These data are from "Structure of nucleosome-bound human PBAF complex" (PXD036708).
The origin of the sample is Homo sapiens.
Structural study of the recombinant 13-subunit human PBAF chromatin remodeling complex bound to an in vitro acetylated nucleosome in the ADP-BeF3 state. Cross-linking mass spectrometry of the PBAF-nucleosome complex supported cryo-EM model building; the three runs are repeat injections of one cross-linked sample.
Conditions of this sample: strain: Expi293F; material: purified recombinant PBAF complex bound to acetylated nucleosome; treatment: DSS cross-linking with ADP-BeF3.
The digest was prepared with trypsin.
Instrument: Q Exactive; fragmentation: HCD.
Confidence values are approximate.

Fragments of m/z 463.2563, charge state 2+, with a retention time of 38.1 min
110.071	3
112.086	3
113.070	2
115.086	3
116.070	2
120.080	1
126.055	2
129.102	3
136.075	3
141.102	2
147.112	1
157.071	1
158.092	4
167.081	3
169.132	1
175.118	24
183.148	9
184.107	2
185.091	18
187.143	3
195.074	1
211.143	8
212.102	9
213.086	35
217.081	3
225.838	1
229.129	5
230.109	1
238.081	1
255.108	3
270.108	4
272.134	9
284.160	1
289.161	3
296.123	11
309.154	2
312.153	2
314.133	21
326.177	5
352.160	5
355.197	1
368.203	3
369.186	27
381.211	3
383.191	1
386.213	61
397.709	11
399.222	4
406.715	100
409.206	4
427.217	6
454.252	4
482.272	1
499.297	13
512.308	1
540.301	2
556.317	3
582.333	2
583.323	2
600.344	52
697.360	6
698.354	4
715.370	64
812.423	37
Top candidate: IPDTIPNR 99%
Calculated mass: 924.5029 Da; Precursor mass error: -5.2 ppm; Explained intensity: 88%; Backbone bonds with an ion: 7 of 7; Protein match: Transcriptional adapter 2-beta (TADA2B, Q86TJ2); Location: 124-131; Organism: Homo sapiens; Cleavage: one end was not made by the enzyme
Peak assignments: y(7)++ 406.715 | y(6)+ 715.370 | y(3)+ 386.213 | y(5)+ 600.344 | y(7)+ 812.423 | PD internal 213.086 | y(3)-NH3+ 369.186 | y(1)+ 175.118 | PDT internal 314.133 | PD-CO internal 185.091 | y(4)+ 499.297 | PDT-H2O internal 296.123 | y(7)-H2O++ 397.709 | a(2)+ 183.148 | PN internal 212.102 | y(2)-NH3+ 272.134 | b(2)+ 211.143 | y(6)-H2O+ 697.360 | b(4)+ 427.217 | y(1)-NH3+ 158.092 | a(4)+ 399.222 | b(4)-H2O+ 409.206 | precursor-H2O++ 454.252 | DT internal 217.081 | imm R-NH3 112.086 | y(3)-H2O+ 368.203 | y(2)+ 289.161 | b(5)+ 540.301 | y(5)-H2O+ 582.333 | y(5)-NH3+ 583.323 | PN-CO internal 184.107 | y(4)-NH3+ 482.272 | a(5)+ 512.308